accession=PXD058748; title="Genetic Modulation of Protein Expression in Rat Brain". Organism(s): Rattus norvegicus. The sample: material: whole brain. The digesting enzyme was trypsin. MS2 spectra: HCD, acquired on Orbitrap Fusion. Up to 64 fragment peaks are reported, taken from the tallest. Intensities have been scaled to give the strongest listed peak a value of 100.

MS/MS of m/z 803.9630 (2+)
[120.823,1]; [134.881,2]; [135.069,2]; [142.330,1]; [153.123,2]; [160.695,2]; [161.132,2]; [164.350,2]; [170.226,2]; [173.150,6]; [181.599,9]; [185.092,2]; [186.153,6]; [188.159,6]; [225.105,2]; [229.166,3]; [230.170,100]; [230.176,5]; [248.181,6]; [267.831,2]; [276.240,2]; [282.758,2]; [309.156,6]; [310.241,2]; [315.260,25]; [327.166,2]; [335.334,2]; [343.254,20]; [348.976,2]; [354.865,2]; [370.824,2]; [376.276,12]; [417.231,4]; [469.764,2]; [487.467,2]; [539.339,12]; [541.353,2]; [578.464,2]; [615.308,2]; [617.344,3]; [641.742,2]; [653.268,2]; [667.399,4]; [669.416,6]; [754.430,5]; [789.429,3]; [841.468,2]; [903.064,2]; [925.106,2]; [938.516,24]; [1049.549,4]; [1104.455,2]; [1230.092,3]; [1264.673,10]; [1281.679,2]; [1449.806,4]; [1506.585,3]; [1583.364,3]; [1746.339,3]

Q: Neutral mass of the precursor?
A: 1605.911 Da, found by subtracting 1.00728 from the m/z and multiplying the difference by 2.

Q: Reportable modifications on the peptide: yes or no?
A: Yes, list a TMT 6/10/11-plex tag on the N-terminus and a TMT 6/10/11-plex tag on K10.

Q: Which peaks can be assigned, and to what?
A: 230.170 [cleaved tag], 315.260 [a1], 938.516 [y6], 343.254 [b1], 376.276 [y1], 539.339 [y2], 1264.673 [y9], 309.156 [PTQ-H2O internal], 669.416 [b4], 754.430 [y4], 667.399 [y3], 1049.549 [y7-NH3], 841.468 [y5], 541.353 [b3], 469.764 [y6^2+], 327.166 [PTQ internal]

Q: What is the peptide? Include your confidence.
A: [+229.1629]-IPTQPSSQYK[+229.1629]
Posterior probability: 99%

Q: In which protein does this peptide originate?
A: Golgi reassembly-stacking protein 1 (Gorasp1, O35254), residues 201 to 210 (shared; other genes: 1).

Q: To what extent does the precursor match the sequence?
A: Since the calculated m/z is 803.9639, the error works out to -1.1 ppm.

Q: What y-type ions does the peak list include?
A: y1, y2, y3, y4, y5, y6 and y9.

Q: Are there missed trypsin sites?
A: None.